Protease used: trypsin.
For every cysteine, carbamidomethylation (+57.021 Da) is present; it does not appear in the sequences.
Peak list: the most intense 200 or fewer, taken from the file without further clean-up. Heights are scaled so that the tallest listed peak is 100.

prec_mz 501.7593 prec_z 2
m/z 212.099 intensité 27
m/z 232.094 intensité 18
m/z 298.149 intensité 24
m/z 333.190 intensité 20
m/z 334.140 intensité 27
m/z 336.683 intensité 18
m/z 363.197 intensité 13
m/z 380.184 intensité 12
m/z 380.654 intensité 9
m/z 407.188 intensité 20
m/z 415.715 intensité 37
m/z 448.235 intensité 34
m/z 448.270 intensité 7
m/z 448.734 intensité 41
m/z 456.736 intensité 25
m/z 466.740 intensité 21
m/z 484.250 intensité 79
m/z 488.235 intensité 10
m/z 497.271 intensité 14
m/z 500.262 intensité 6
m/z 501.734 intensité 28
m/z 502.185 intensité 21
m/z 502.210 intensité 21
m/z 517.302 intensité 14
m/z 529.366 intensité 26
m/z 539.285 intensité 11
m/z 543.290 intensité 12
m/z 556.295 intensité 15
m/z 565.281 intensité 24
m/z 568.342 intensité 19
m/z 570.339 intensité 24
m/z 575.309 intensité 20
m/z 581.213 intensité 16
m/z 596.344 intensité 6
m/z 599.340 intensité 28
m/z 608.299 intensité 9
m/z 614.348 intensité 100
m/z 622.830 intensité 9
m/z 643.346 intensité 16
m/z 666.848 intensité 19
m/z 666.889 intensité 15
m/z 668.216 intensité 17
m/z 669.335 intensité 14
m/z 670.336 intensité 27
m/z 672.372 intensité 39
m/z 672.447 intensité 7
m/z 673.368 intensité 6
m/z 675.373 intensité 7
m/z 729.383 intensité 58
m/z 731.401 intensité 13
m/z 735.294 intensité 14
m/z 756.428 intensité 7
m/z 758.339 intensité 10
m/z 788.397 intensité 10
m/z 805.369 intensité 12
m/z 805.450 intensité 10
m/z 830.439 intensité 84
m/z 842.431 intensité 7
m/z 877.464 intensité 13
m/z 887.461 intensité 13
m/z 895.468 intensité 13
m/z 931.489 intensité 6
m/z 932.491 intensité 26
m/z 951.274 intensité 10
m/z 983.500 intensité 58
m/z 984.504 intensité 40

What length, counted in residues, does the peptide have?
A total of 9 residues.

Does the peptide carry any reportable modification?
No, nothing to report.

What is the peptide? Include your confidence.
1. ATTGPEIWK (secure, 99%)

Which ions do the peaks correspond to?
333.190	y2
336.683	y5^2
415.715	y7^2
575.309	y4
670.336	b7
672.372	y5
729.383	y6
830.439	y7
931.489	y8

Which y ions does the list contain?
y2, y4, y5, y6, y7 and y8.

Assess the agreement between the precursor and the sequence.
Calculated m/z 501.7664 implies an error of -14.1 ppm.